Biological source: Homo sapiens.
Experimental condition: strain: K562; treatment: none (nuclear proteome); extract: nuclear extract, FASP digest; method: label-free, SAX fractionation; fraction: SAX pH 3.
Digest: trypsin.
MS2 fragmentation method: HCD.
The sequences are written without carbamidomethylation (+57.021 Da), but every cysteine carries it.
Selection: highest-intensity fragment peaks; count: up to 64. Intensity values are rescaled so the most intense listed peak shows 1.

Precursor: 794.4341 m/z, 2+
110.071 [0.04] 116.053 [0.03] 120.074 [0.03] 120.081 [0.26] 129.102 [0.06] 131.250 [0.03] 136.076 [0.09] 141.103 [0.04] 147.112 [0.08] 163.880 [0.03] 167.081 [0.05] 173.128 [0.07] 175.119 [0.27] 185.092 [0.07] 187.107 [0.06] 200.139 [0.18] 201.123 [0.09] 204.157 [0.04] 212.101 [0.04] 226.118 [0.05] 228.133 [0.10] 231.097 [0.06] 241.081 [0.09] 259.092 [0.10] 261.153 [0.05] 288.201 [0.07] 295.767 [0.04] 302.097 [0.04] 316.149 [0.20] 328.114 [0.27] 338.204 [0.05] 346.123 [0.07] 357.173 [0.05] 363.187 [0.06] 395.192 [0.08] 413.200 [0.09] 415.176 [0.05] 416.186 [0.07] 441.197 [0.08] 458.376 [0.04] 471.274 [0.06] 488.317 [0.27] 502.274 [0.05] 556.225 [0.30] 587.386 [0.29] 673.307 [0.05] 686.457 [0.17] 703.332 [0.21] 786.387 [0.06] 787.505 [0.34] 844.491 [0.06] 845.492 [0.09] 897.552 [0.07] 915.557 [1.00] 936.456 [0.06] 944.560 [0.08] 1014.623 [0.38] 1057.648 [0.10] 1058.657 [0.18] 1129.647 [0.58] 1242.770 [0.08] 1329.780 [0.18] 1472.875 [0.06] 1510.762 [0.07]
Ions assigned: 175.119 -> y1 | 288.201 -> y2 | 488.317 -> y4 | 587.386 -> y5 | 686.457 -> y6 | 787.505 -> y7 | 915.557 -> y8 | 1014.623 -> y9 | 1129.647 -> y10 | 1329.780 -> y12 | 259.092 -> b2 | 346.123 -> b3 | 673.307 -> b6 | 897.552 -> y8-H2O | 241.081 -> b2-H2O | 328.114 -> b3-H2O | 441.197 -> b4-H2O | 556.225 -> b5-H2O | 231.097 -> a2 | 173.128 -> int(SL-CO) | 187.107 -> int(VS) | 200.139 -> int(VQ-CO) | 201.123 -> int(SL) | 228.133 -> int(VQ) | 316.149 -> int(SLD)
Possible peptides:
1. EESLDVQTVVSLLR, confident
Calculated monoisotopic mass: 1586.8516 Da; Mass error: +1.3 ppm; Intensity explained: 66%; Protein match: Zinc finger and BTB domain-containing protein 40 (ZBTB40, Q9NUA8); Organism: Homo sapiens; Neutral mass: 1586.854 Da; Order not shown by the fragments: S11-L12